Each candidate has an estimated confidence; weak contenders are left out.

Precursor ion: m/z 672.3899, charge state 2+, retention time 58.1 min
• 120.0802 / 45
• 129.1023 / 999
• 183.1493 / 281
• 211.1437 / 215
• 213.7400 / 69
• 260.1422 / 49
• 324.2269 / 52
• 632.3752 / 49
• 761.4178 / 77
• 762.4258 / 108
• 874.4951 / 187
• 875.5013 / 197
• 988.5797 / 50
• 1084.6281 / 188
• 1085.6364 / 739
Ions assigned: 632.3752 -> y(6), 761.4178 -> y(7) +E, 874.4951 -> y(8) +I, 1084.6281 -> y(10) +PI, 260.1422 -> b(2) +MK, 875.5013 -> y(8) 13C
Putative IDs:
  MKPIIESTVGIR - probable
Formula: C59H106N16O17S | Calculated monoisotopic mass: 1342.7643 Da | Bond coverage: 4 of 11 | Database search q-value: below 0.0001 | Residues whose order the peaks leave open: M1-K2, P3-I4, S7-R12

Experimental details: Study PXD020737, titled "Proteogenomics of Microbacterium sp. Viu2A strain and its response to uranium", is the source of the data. Species sampled: Microbacterium sp. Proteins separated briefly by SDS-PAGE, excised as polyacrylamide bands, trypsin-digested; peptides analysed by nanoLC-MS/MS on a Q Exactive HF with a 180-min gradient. Experimental condition: strain: Viu2A. Protease: trypsin. Instrument = Q Exactive HF.